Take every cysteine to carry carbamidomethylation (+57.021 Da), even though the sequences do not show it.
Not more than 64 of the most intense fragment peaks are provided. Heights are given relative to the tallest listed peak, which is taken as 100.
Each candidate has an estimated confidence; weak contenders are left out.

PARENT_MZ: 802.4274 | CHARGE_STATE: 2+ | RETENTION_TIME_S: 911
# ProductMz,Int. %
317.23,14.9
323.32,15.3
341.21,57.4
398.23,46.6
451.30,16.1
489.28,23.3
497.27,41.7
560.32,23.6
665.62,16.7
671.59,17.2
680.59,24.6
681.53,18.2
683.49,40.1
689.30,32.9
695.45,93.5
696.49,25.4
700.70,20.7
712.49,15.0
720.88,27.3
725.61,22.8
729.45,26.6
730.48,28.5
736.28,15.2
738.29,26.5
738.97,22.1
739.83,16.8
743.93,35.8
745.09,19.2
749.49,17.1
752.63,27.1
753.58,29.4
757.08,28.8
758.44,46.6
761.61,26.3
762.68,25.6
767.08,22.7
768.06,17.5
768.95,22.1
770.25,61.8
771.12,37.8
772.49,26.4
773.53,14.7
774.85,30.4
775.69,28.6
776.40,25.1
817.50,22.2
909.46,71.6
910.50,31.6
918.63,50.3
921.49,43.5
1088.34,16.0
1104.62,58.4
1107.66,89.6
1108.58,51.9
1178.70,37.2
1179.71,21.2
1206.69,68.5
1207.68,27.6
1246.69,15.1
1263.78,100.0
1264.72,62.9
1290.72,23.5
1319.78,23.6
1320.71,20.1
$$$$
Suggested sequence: RKPSPEPEGEVGPPK (0.99)
Mods: none
Chemical formula: C70H114N20O23
Calculated mass: 1602.8366 Da
Precursor mass error: +2.3 ppm
Matched intensity: 46%
Cleavages seen: 7 of 14
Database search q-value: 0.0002
Species: Homo sapiens
Measured neutral mass: 1602.840 Da
Peak identities:
- 341.21: y3
- 398.23: y4
- 497.27: y5
- 683.49: y7
- 909.46: y9
- 1319.78: y13
- 695.45: b6
- 921.49: b8
- 1107.66: b10
- 1206.69: b11
- 1263.78: b12
- 729.45: b14(2+)
- 323.32: y3-H2O
- 451.30: b4-H2O
- 1246.69: b12-NH3
- 696.49: b6 isotope
- 910.50: y9 isotope
- 1108.58: b10 isotope
- 1207.68: b11 isotope
- 1264.72: b12 isotope
- 1320.71: y13 isotope

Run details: Sample: Homo sapiens. Recorded for this sample: strain: HEK293 Flp-In T-REx; material: cells; genotype: tetracycline-inducible BirA*-glucocorticoid receptor (wild type GR); treatment: vehicle (ethanol); time: 2 h; temperature: 37 °C (no heat shock); extract: SUMO2/3 immunoprecipitation. Proteins were cut into peptides with trypsin. The mass spectrometer used was LTQ Orbitrap Elite, with CID as the fragmentation method. MS2 resolution: low (0.5 m/z tolerance).